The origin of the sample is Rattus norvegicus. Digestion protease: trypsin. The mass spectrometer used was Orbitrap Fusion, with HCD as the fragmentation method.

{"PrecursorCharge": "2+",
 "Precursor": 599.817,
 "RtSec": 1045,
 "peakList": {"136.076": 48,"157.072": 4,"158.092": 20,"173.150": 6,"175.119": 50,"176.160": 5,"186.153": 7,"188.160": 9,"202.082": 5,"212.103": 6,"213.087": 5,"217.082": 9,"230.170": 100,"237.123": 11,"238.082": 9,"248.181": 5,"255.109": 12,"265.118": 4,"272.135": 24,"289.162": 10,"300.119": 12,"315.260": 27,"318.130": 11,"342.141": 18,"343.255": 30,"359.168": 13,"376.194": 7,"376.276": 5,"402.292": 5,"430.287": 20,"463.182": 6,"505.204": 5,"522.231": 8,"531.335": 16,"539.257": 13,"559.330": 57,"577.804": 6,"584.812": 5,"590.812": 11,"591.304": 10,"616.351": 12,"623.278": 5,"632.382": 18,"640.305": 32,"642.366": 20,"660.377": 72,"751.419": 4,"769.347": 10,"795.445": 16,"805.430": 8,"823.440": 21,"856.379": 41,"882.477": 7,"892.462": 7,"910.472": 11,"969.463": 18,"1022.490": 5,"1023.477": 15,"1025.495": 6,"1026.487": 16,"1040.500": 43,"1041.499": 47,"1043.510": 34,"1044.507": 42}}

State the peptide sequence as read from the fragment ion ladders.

With a charge of 2+, the precursor at m/z 599.817 amounts to 1197.619 Da as a neutral molecule.

Here is the y series, read from the C-terminus and starting from water plus a proton (19.018):
y1 175.119: +156.101 = R
y2 289.162: +114.043 = N
y3 376.194: +87.032 = S
y4 539.257: +163.063 = Y
y5 640.305: +101.048 = T
y6 769.347: +129.042 = E
y7 856.379: +87.032 = S
Last y -> MH+ (whole peptide): 342.25 = L/I with the terminal +229.16

b series, N-terminal end first, starting from the mass of a proton (1.007):
b1 343.255: +342.248 = L/I with the terminal +229.16
b2 430.287: +87.032 = S
b3 559.330: +129.043 = E
b4 660.377: +101.047 = T
b5 823.440: +163.063 = Y
b6 910.472: +87.032 = S
From the last b ion to the whole peptide (MH+, less water): 270.14 = possibly N + R

The spectrum is assigned to [+229.1629]-LSETYSNR, calculated mass 1197.619 Da. The ladders do not distinguish L from I.

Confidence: almost certain, 99%
Identified fragments: 230.170 -> intact tag, 660.377 -> b4, 559.330 -> b3, 175.119 -> y1, 136.076 -> imm(Y), 856.379 -> y7, 640.305 -> y5, 343.255 -> b1, 315.260 -> a1, 272.135 -> y2-NH3, 823.440 -> b5, 430.287 -> b2, 642.366 -> b4-H2O, 158.092 -> y1-NH3, 632.382 -> a4, 795.445 -> a5, 531.335 -> a3, 359.168 -> y3-NH3, 539.257 -> y4, 300.119 -> internal-SET-H2O, 318.130 -> internal-SET, 590.812 -> prec-H2O 2+, 237.123 -> internal-TY-CO, 910.472 -> b6, 591.304 -> prec-NH3 2+, 769.347 -> y6, 289.162 -> y2, 217.082 -> internal-SE, 805.430 -> b5-H2O, 522.231 -> y4-NH3, 892.462 -> b6-H2O, 376.194 -> y3, 882.477 -> a6, 202.082 -> internal-SN, 402.292 -> a2, 623.278 -> y5-NH3, 265.118 -> internal-TY